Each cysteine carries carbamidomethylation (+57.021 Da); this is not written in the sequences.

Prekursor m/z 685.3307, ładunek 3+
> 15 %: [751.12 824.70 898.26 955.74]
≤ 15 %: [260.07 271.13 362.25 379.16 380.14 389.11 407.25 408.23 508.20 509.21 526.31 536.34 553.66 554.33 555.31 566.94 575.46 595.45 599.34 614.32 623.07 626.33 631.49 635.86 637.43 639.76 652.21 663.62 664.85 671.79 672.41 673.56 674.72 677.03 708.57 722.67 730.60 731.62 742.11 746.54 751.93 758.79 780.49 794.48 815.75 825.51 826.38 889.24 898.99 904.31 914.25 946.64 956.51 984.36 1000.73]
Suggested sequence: SGDFFGTDEFDKITFVTK
Conf.: 0.99
PTMs: none; Chemical formula: C95H136N20O31; Error: +1.1 ppm; Explained intensity: 78%; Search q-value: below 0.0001; From protein: Uncharacterized protein (NWMN_2585, A0A0H3KFF1); Residues: 70-87
Matched peaks:
260.07 → b3
407.25 → b4
408.23 → b4 M+1
526.31 → a5
536.34 → b5-H2O
554.33 → b5
555.31 → b5 M+1
671.79 → y11^2
722.67 → y12^2
730.60 → b13^2
742.11 → y13-H2O^2
751.12 → y13^2
824.70 → y14^2
898.26 → y15^2
955.74 → y16^2
984.36 → y17^2

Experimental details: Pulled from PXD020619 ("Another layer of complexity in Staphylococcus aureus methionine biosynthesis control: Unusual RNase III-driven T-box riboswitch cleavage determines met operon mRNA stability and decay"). Organism of origin: Staphylococcus aureus subsp. aureus str. Newman. For digestion, trypsin was used. Fragmentation used: CID. Fragment m/z values are accurate only to about 0.5.